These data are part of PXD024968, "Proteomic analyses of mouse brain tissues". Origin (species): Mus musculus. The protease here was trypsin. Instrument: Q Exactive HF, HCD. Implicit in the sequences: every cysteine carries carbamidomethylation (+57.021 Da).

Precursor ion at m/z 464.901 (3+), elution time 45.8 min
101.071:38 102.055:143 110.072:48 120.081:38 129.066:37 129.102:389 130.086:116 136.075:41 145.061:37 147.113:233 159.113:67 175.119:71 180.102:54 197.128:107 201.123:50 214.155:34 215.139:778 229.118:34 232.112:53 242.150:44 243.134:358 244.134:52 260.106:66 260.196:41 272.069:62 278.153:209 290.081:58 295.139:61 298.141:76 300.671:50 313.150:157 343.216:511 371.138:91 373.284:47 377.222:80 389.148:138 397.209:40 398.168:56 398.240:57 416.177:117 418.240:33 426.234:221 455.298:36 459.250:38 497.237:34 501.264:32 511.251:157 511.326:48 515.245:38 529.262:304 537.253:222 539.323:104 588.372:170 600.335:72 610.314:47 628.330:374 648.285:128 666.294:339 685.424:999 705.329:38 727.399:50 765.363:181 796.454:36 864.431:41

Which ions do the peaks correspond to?
y1 147.113
y2 278.153
y3 377.222
y4 537.253
y5 666.294
y6 765.363
y7 864.431
b4 416.177
b5 529.262
b6 628.330
b7 727.399
y1-H2O 129.102
y1-NH3 130.086
y5-H2O 648.285
b4-H2O 398.168
b5-H2O 511.251
b6-H2O 610.314
a2 145.061
a5 501.264
a6 600.335
VEC-H2O internal 371.138
VEC internal 389.148
immonium E 102.055

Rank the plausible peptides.
- DGDKLVVECVMK [firm, 99%]

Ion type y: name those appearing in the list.
y1, y2, y3, y4, y5, y6 and y7.

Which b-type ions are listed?
b4, b5, b6 and b7.

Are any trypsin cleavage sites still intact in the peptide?
n = 1; after K4.

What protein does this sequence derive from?
Fatty acid-binding protein, adipocyte (Fabp4, P04117), residues 110 to 121.